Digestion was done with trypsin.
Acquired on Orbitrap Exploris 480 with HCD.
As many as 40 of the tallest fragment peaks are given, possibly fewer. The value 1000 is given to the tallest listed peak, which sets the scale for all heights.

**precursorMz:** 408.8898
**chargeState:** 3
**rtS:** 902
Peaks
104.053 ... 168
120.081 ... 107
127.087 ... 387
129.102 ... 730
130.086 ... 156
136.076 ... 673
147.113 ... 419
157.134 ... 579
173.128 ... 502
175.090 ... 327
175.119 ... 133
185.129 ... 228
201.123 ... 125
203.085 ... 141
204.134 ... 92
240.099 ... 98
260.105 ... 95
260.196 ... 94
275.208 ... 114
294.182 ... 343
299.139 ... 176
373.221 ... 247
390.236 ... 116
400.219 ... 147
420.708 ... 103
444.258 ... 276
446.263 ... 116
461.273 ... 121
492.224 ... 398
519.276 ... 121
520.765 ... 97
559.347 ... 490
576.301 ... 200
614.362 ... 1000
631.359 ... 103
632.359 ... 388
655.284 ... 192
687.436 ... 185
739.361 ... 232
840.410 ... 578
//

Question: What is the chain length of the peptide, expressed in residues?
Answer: Peptide length = 11 residues.

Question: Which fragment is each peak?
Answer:
129.102	y1-H2O
130.086	y1-NH3
136.076	imm(Y)
147.113	y1
157.134	a2
185.129	b2
275.208	y2
420.708	y7++
461.273	y4
520.765	y9++
576.301	y5
739.361	y6
840.410	y7

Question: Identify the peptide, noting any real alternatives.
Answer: LASITYDGEKK (near certain)
Likely also present: AMGLAPTR (2+, m/z 408.73): y1 175.119, b2 203.085, b3 260.105, y3 373.221, y4 444.258, y6 614.362